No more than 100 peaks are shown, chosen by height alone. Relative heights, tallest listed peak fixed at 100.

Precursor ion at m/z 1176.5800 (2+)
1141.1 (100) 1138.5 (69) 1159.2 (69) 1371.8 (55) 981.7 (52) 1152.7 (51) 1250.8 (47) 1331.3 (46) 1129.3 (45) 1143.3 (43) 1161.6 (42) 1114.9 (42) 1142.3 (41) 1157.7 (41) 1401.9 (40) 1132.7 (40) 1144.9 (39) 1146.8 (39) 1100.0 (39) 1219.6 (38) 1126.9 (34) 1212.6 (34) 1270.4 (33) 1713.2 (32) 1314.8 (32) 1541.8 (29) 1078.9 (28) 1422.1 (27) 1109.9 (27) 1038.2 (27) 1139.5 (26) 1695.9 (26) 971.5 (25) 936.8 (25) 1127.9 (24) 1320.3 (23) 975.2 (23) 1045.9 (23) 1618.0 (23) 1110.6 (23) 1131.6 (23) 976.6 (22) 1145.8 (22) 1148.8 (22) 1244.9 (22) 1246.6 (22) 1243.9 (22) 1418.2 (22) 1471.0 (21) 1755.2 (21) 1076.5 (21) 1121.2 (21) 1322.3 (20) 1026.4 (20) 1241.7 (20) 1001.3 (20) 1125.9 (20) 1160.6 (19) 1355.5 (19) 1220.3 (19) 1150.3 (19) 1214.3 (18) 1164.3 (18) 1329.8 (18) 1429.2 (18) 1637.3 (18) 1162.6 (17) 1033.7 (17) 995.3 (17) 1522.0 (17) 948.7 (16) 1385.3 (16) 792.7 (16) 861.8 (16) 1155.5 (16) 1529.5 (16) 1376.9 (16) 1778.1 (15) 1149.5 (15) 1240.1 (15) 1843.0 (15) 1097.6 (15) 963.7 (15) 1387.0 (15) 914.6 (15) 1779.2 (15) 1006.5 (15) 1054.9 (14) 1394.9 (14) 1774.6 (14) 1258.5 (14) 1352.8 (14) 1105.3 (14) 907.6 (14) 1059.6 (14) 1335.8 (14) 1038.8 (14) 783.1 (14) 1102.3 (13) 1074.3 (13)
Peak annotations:
963.7	b9-H2O
981.7	b9
1109.9	b10
1114.9	y9
1243.9	y10
1335.8	b12-NH3
1352.8	b12
1371.8	y11
1471.0	y12
1713.2	y14
1755.2	b16
Suggested sequence: ILGEQVQNVQENSTDVM(ox)LYR
Probability: 0.90
Chemical formula: C99H162N28O36S | Precursor mass error: +1.2 ppm | Share of listed intensity explained: 12% | Bonds covered: 7 of 19 | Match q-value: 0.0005 | Measured neutral mass: 2351.145 Da

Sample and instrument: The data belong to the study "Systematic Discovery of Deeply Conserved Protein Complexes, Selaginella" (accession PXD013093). The sample under study is from Selaginella moellendorffii. Sample conditions: run type: fraction series; material: green tissue; extract: native protein extract, size exclusion chromatography; fraction: SEC fraction 06. Protein digestion was performed with trypsin. The mass spectrometer was Orbitrap Fusion Lumos. The fragment scans are low resolution (about ±0.5 m/z).